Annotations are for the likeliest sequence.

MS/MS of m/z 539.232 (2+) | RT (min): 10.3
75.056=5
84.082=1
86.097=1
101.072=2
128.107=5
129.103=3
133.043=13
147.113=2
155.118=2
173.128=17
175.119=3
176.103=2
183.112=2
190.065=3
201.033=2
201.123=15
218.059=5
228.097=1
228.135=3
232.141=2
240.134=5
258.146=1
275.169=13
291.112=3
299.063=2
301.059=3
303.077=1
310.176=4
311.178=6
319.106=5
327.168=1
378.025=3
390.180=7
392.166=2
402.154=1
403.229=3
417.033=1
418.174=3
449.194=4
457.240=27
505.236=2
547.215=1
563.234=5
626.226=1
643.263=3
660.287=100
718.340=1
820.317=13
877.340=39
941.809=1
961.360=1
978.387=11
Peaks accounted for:
y1 175.119
y2 232.141
y4 449.194
y5 563.234
y6 660.287
y7 820.317
y8 877.340
y9 978.387
b2 201.123
b3 258.146
b4 418.174
y6-NH3 643.263
y7-NH3++ 402.154
y9-NH3 961.360
b2-H2O 183.112
b3-H2O 240.134
a2 173.128
a4 390.180
int GC[Carbamidomethyl]-CO 190.065
int GC[Carbamidomethyl] 218.059
int TGC[Carbamidomethyl] 319.106
C(cam) immonium 133.043
Possible identities:
#1 VTGC[Carbamidomethyl]PNGC[Carbamidomethyl]GR, confident
Formula: C40H68N16O15S2 | Theoretical neutral mass: 1076.4491 Da | Cleavages seen: 8 of 9 | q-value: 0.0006 | Precursor neutral mass: 1076.449 Da | Order not fixed by the main ion series: G7-C8

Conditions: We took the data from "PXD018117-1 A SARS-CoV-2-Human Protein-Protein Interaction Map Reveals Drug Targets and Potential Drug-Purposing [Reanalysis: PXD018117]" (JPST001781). Tagged SARS-CoV-2 proteins expressed in human cells, affinity purified with interacting host proteins, digested and analysed by LC-MS/MS on a Q Exactive Plus; results processed with MaxQuant. enzyme=trypsin. Run on Q Exactive Plus.